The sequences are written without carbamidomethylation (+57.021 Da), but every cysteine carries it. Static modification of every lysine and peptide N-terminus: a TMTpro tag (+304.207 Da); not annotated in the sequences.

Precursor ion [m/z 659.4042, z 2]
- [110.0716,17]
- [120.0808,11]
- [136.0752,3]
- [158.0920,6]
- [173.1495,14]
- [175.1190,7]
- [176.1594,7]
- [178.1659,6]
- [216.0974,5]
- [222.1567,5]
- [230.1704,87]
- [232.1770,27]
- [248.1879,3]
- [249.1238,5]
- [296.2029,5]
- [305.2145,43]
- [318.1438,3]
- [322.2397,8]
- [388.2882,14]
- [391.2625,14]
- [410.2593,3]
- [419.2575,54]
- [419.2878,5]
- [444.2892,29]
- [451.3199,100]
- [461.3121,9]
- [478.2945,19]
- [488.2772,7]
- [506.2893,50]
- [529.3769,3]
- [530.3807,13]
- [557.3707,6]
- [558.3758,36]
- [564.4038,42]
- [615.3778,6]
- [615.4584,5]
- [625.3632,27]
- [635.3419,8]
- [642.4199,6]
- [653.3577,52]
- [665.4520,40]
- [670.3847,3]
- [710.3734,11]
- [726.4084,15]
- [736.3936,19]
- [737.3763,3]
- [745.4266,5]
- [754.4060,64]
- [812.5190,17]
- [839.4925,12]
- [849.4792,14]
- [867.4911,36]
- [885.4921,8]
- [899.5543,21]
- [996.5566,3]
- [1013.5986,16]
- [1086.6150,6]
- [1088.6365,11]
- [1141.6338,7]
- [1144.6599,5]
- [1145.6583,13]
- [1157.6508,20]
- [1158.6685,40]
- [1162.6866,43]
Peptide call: GGSFTIK [75%]; alternatively none of these [25%]
Measured neutral mass: 1316.794 Da
Annotated peaks: 451.3199 [y1+], 564.4038 [y2+], 665.4520 [y3+], 812.5190 [y4+], 899.5543 [y5+], 419.2575 [b2+], 506.2893 [b3+], 653.3577 [b4+], 754.4060 [b5+], 867.4911 [b6+], 488.2772 [b3-H2O+], 635.3419 [b4-H2O+], 736.3936 [b5-H2O+], 849.4792 [b6-H2O+], 391.2625 [a2+], 478.2945 [a3+], 625.3632 [a4+], 726.4084 [a5+], 839.4925 [a6+], 249.1238 [FT internal], 120.0808 [imm. F], 305.2145 [tag ion]

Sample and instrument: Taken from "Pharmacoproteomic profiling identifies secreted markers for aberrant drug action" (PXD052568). The material is from Homo sapiens. Recorded for this sample: strain: HepaRG. Proteolytic enzyme: trypsin.